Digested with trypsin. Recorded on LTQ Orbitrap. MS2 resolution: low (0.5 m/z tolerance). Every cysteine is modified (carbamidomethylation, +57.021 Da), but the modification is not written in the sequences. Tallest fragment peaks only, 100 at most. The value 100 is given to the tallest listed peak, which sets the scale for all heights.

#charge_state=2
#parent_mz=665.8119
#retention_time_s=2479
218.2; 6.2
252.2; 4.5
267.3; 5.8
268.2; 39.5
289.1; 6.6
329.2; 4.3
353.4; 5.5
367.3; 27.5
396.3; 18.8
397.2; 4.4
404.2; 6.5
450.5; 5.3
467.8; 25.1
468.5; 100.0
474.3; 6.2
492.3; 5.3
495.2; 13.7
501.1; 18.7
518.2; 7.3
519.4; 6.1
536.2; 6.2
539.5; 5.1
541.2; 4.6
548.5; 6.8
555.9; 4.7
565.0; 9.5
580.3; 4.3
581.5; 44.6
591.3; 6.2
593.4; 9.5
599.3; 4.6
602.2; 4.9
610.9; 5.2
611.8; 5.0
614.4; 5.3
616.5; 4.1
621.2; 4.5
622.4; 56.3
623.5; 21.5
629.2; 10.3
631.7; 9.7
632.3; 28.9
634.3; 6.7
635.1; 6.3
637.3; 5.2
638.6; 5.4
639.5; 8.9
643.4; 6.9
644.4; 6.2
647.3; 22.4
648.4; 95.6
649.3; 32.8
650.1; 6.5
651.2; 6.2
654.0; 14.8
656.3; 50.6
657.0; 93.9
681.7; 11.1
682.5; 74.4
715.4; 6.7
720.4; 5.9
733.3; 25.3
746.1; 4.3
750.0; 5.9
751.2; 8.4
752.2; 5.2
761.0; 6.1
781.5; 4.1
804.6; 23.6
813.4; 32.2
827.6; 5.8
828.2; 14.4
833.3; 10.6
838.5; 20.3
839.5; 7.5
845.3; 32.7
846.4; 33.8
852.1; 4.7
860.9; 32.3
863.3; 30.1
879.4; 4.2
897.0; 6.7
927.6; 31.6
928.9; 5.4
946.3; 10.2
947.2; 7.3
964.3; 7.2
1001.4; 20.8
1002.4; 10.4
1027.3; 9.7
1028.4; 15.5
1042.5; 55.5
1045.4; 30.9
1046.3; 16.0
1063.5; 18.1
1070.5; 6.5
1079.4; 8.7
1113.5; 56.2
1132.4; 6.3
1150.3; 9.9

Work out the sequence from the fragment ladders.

Precursor m/z = 665.8119, charge = 2+, neutral mass = 1329.609 Da.

y series, C-terminal residue first, counted from water plus a proton (19.018):
y(n) 268.2: +249.2 = an unassigned stretch
y(n) 367.3: +99.1 = V
y(n) 468.5: +101.2 = T
y(n) 581.5: +113.0 = L/I
y(n) 682.5: +101.0 = T
y(n) 813.4: +130.9 = M
y(n) 927.6: +114.2 = N
y(n) 1042.5: +114.9 = D
y(n) 1113.5: +71.0 = A
Last y ion to MH+: 217.1 = tentatively C(+57.02) + G, order unknown

Reading the b ions from the N-terminus, with a proton (1.007) as the start:
b2 218.2: +217.2 = tentatively C(+57.02) + G, order unknown
b3 289.1: +70.9 = A
b4 404.2: +115.1 = D
b5 518.2: +114.0 = N
b(n) 863.3: +345.1 = an unassigned stretch
b(n) 964.3: +101.0 = T
b(n) 1063.5: +99.2 = V
b(n) 1150.3: +86.8 = S
From: last b ion; to: whole peptide (MH+ - H2O); difference: 162.3 = an unassigned stretch

Partial sequence: {217.2}ADNMTLTVS{162.3}. Any L could be I.

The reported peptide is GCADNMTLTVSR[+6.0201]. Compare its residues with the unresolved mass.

217.2 Da is GC[+57.0215], whose residues add up to 217.052.
162.3 Da is R[+6.0201], whose residues add up to 162.121.
Calculated mass 1329.611 Da; observed 1329.609 Da.

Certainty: high, 99%
Ions assigned:
468.5 y_4
657.0 p-H2O 2+
682.5 y_6
1113.5 y_10
1042.5 y_9
581.5 y_5
268.2 y_2
845.3 b_8-H2O
813.4 y_7
927.6 y_8
1045.4 b_10-H2O
863.3 b_8
632.3 b_6-NH3
367.3 y_3
733.3 b_7-NH3
501.1 b_5-NH3
1063.5 b_10
1046.3 b_10-H2O iso1
946.3 b_9-H2O
1150.3 b_11
947.2 b_9-H2O iso1
518.2 b_5
964.3 b_9
289.1 b_3
404.2 b_4
218.2 b_2